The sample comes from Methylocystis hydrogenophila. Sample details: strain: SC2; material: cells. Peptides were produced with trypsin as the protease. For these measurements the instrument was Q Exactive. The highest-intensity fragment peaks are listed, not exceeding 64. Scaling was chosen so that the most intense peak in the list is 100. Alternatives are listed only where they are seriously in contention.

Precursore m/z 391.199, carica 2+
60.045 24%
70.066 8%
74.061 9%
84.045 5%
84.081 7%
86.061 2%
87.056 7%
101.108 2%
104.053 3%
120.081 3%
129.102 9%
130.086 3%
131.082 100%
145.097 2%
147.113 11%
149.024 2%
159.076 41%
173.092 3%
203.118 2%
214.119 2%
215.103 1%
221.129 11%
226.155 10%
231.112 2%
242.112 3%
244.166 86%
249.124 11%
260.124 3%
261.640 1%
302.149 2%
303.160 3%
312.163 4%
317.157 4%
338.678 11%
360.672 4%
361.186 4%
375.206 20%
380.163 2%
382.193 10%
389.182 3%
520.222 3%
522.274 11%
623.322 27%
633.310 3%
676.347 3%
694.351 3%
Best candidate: SATFMPK
P(correct): 99%
Modified residues: none; Molecular formula: C35H56N8O10S; Theoretical neutral mass: 780.3840 Da; Bond coverage: 5 of 6; From protein: Glutamine synthetase (glnA, A0A3G8M7X7); Observed mass: 780.383 Da; Order taken from the database: S1-A2
Annotated peaks:
  60.05 a1+
  70.07 imm P
  74.06 imm T
  84.08 imm K-NH3
  101.11 imm K
  104.05 imm M
  120.08 imm F
  129.10 y1-H2O+
  130.09 y1-NH3+
  131.08 a2+
  145.10 int(AT-CO)
  147.11 y1+
  159.08 b2+
  173.09 int(AT)
  221.13 int(TF-CO)
  226.16 y2-H2O+
  231.11 int(TF-H2O)
  242.11 b3-H2O+
  244.17 y2+
  249.12 int(TF)
  260.12 b3+
  261.64 y4++
  303.16 y5-H2O++
  312.16 y5++
  338.68 y6-H2O++
  375.21 y3+
  380.16 int(TFM)
  382.19 prec-H2O++
  389.18 b4-H2O+
  520.22 b5-H2O+
  522.27 y4+
  623.32 y5+
  676.35 y6-H2O+